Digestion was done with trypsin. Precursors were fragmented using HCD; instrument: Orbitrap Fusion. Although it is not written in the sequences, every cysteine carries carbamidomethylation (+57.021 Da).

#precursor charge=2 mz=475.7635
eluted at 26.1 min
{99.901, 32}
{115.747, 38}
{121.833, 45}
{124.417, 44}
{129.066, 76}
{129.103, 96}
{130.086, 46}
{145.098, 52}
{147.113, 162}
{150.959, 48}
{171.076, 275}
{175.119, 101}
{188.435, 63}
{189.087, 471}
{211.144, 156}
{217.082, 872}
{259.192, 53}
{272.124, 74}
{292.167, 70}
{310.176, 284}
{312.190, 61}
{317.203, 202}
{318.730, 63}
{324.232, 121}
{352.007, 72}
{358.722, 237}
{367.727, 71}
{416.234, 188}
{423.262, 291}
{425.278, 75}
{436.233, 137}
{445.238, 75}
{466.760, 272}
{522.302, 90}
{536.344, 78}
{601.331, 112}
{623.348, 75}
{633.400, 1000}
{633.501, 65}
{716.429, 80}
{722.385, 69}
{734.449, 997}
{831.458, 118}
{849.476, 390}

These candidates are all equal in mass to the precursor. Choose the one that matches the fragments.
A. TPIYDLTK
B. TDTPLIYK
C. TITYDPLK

Which one? B, TDTPLIYK.

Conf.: secure, 99%
Labelled peaks: 129.103 -> y1-H2O; 130.086 -> y1-NH3; 147.113 -> y1; 189.087 -> a2; 211.144 -> int PL; 217.082 -> b2; 292.167 -> y2-H2O; 310.176 -> y2; 312.190 -> int TPL; 317.203 -> y5 2+; 324.232 -> int PLI; 358.722 -> y6-H2O 2+; 367.727 -> y6 2+; 416.234 -> y7-H2O 2+; 423.262 -> y3; 425.278 -> int TPLI; 466.760 -> precursor-H2O 2+; 536.344 -> y4; 623.348 -> b6-H2O; 633.400 -> y5; 716.429 -> y6-H2O; 734.449 -> y6; 831.458 -> y7-H2O; 849.476 -> y7